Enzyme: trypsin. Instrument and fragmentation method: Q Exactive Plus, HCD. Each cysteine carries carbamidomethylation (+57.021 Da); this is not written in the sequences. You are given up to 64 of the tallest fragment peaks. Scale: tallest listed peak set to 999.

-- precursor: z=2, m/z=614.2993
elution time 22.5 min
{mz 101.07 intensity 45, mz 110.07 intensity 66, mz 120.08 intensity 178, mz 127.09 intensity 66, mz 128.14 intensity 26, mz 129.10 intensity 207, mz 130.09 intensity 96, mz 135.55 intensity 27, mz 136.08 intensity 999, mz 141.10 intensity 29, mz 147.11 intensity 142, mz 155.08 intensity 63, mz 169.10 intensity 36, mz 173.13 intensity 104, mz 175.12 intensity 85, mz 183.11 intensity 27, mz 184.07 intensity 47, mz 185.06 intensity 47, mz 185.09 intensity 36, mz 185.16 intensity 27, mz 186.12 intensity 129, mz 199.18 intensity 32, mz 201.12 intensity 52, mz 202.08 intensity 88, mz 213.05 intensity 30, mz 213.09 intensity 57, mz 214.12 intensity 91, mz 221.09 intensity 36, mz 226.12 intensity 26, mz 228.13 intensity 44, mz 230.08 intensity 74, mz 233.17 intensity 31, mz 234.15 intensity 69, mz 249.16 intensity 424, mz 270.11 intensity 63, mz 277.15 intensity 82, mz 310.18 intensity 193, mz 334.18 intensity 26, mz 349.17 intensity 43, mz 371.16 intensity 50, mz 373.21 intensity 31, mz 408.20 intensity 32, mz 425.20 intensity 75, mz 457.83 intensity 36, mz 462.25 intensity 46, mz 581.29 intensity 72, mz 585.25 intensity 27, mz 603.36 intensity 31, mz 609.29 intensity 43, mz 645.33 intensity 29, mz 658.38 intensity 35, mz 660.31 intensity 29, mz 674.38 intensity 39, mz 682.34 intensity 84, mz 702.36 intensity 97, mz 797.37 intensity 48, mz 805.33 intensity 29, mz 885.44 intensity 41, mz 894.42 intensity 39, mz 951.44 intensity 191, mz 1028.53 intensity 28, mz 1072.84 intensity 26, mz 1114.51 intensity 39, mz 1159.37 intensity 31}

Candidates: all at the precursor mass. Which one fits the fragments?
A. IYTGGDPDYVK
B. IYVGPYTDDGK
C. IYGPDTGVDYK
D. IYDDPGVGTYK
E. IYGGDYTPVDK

(C)
How many b and y ions match? 4 for A, 4 for B, 11 for C, 5 for D and 6 for E.

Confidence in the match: 99%
Labelled peaks: 147.11 -> y1, 310.18 -> y2, 425.20 -> y3, 581.29 -> y5, 682.34 -> y6, 797.37 -> y7, 894.42 -> y8, 951.44 -> y9, 1114.51 -> y10, 277.15 -> b2, 334.18 -> b3, 129.10 -> y1-18, 130.09 -> y1-17, 249.16 -> a2, 127.09 -> int. GP-28, 155.08 -> int. GP, 185.09 -> int. PD-28, 213.09 -> int. PD, 221.09 -> int. YG, 270.11 -> int. GPD, 371.16 -> int. GPDT, 585.25 -> int. PDTGVD, 136.08 -> immonium Y